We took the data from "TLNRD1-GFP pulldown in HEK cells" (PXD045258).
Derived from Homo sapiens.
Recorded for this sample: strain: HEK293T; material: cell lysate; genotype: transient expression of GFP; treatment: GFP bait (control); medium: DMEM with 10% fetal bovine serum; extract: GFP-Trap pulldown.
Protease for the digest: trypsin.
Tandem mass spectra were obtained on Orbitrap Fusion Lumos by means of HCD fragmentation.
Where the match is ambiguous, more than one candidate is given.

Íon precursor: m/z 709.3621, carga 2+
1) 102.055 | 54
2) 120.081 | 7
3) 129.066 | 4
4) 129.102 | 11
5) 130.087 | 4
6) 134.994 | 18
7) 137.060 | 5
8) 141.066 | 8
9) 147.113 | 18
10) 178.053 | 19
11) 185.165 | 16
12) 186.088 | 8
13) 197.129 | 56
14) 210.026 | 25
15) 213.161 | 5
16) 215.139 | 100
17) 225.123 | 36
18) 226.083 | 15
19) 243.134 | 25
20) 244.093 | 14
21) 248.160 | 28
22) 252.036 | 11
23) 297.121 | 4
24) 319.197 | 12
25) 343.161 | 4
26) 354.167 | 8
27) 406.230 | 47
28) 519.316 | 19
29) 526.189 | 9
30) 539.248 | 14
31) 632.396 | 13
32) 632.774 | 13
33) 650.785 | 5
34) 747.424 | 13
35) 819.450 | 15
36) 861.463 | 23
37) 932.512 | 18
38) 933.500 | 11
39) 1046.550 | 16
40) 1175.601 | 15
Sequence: ELENANDLLSATK - 99%
Error: +0.0 ppm; Matched intensity: 69%; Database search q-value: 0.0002; From protein: Nucleoprotein TPR (TPR, P12270); Position in protein: 352-364; Protein's organism: Homo sapiens; Stretches of unproven order: E1-L2
Annotation:
1) 102.055 | 54 <a(1)>
2) 120.081 | 7 <unassigned>
3) 129.066 | 4 <unassigned>
4) 129.102 | 11 <y(1)-H2O>
5) 130.087 | 4 <y(1)-NH3>
6) 134.994 | 18 <unassigned>
7) 137.060 | 5 <unassigned>
8) 141.066 | 8 <unassigned>
9) 147.113 | 18 <y(1)>
10) 178.053 | 19 <unassigned>
11) 185.165 | 16 <unassigned>
12) 186.088 | 8 <internal NA>
13) 197.129 | 56 <unassigned>
14) 210.026 | 25 <unassigned>
15) 213.161 | 5 <unassigned>
16) 215.139 | 100 <a(2)>
17) 225.123 | 36 <b(2)-H2O>
18) 226.083 | 15 <internal EN-H2O>
19) 243.134 | 25 <b(2)>
20) 244.093 | 14 <internal EN>
21) 248.160 | 28 <y(2)>
22) 252.036 | 11 <unassigned>
23) 297.121 | 4 <unassigned>
24) 319.197 | 12 <y(3)>
25) 343.161 | 4 <internal NDL>
26) 354.167 | 8 <b(3)-H2O>
27) 406.230 | 47 <y(4)>
28) 519.316 | 19 <y(5)>
29) 526.189 | 9 <unassigned>
30) 539.248 | 14 <b(5)-H2O>
31) 632.396 | 13 <y(6)>
32) 632.774 | 13 <unassigned>
33) 650.785 | 5 <unassigned>
34) 747.424 | 13 <y(7)>
35) 819.450 | 15 <unassigned>
36) 861.463 | 23 <y(8)>
37) 932.512 | 18 <y(9)>
38) 933.500 | 11 <unassigned>
39) 1046.550 | 16 <y(10)>
40) 1175.601 | 15 <y(11)>